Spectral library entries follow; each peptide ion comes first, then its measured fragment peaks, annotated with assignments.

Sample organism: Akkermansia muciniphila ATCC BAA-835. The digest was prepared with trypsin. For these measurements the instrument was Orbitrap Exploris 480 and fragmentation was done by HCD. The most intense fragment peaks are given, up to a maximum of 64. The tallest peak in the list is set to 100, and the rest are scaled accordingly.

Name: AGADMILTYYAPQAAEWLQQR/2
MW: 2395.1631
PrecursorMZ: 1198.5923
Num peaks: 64
110.071 17
120.081 5
129.102 9
175.119 9 y1
195.088 9
239.114 41
326.147 8
397.195 7
446.174 6 b5
454.204 5
480.257 18
555.251 9
559.257 8 b6
642.292 8
696.331 5
730.395 5 y5
776.367 5
793.384 100
857.402 5
885.391 8
906.467 28
918.450 5 b9-18
977.504 49
1068.504 5
1085.511 6
1090.584 22
1096.540 5
1113.542 10
1134.564 5 y19^2+
1161.594 11
1162.630 6
1168.577 5
1170.554 9 b11
1174.791 7
1175.041 6
1175.304 16
1175.573 8
1181.578 5
1189.604 11 precursor-18^2+
1190.090 28 precursor-17^2+
1202.805 7
1207.290 13
1207.571 17
1209.583 5 y10-17
1220.813 6
1224.794 5
1225.048 14
1225.322 6
1225.589 9
1226.627 44 y10
1271.608 5
1290.665 6
1291.647 10
1297.661 19 y11
1298.644 7
1306.664 6
1333.670 5
1405.705 7
1452.684 6
1460.732 21 y12
1502.973 6
1623.787 10 y13
1724.858 8 y14
1837.932 5 y15
Confidence in the match: 0.99

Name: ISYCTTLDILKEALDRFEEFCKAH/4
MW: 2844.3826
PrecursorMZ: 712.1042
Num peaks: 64
110.071 18 immonium H
129.102 10
136.076 64 immonium Y
156.077 71 y1
173.128 51 a2
201.123 49 b2
223.108 38 int(SY-28)
227.114 23 y2
239.085 10 int(YC-28)
251.103 14 int(SY)
267.079 12 int(YC)
288.102 6
346.176 7 b3-18
354.112 10 int(SYC)
451.164 5
538.195 6
583.775 7 y9^2+
688.679 4 y17^3+
726.374 6 b13^2+
726.710 10
733.352 9 y12^2+
734.341 7 y6
760.056 12 y19^3+
788.070 6
793.746 24 y20^3+
794.074 49 y20^3+ 13C
797.871 14 y13^2+
822.076 5
822.411 8
828.085 41 y21^3+
828.411 71
861.917 20 y14^2+
876.760 12
882.436 40 y22^3+
882.766 89 y22^3+ 13C
897.435 5 b23^3+
905.446 7
905.773 16
911.445 37 y23^3+
911.777 100 y23^3+ 13C
918.463 23 y15^2+
954.977 6
975.000 12 y16^2+
1032.518 30 y17^2+
1089.068 16 y18^2+
1089.557 27
1113.076 5
1129.067 7
1129.548 5
1139.588 12 y19^2+
1164.073 5
1164.574 10
1190.104 12 y20^2+
1210.578 6
1233.112 5 y21-17^2+
1237.113 5 b21-18^2+
1241.610 15 y21^2+
1242.113 27 y21^2+ 13C
1245.619 6
1246.103 9 b21^2+
1254.107 7
1280.622 6
1289.630 10
1290.115 8
Confidence in the match: 0.99

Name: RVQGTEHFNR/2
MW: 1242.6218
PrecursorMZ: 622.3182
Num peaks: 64
101.071 6 immonium Q
102.055 10 immonium E
110.071 25 immonium H
112.087 8 immonium R-17
113.071 8
129.102 67
147.112 7
157.109 8 y1-18
175.119 62 y1
197.128 8
215.139 20
225.122 7
240.133 9
243.134 10
261.156 8
303.213 6
364.164 6
365.166 8
404.708 9 b7^2+
427.771 8
428.265 11
436.779 9
478.246 9 b8^2+
492.295 20
501.301 13
535.261 8 b9^2+
544.355 9
557.844 16
558.333 6
573.290 21 y4
583.789 7
592.298 11
592.805 13
595.333 12
600.310 8
601.304 11
604.291 6
604.847 12
605.290 18
613.360 74
613.800 96 precursor-17^2+
614.305 100 precursor-17^2+ 13C
615.398 27
618.269 15
618.514 13
643.345 6
671.348 23 b6
686.352 7
700.343 6
702.322 7 y5
743.480 13
744.492 22
807.903 9
808.402 14 b7
860.402 8 y7
871.541 7
872.546 16
942.462 6
988.454 8 y8
1001.599 20
1002.585 6
1069.517 14 b9
1071.505 12
1087.534 18 y9
Confidence in the match: 0.99

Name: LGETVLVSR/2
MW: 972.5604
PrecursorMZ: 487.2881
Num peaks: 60
102.055 4 immonium E
104.053 18
120.081 31
129.102 3
143.119 3 a2
143.600 2
147.112 2
153.102 14 b2-18
157.133 5
158.094 2 y1-17
166.114 3
171.113 34 b2
175.090 5
175.119 20 y1
199.108 19
201.105 19
203.085 4
217.098 3
229.100 13
245.092 3
249.124 4
262.119 4
262.151 4 y2
268.112 4
277.121 3
300.138 9
312.139 7
330.149 6
331.220 3
348.675 5
356.193 3
359.240 6
361.220 4 y3
364.738 2
399.208 3
401.185 10
435.202 4
436.244 42
454.795 4
456.255 3
473.282 30
474.299 14 y4
478.263 3
550.230 5
555.316 3
563.262 3
572.350 43
643.388 100
674.418 10 y6
679.307 6
713.294 14
774.429 87
791.334 6
803.464 4 y7
810.313 6
814.378 2
816.346 3
827.337 7
860.481 15 y8
871.486 11
Confidence in the match: 0.99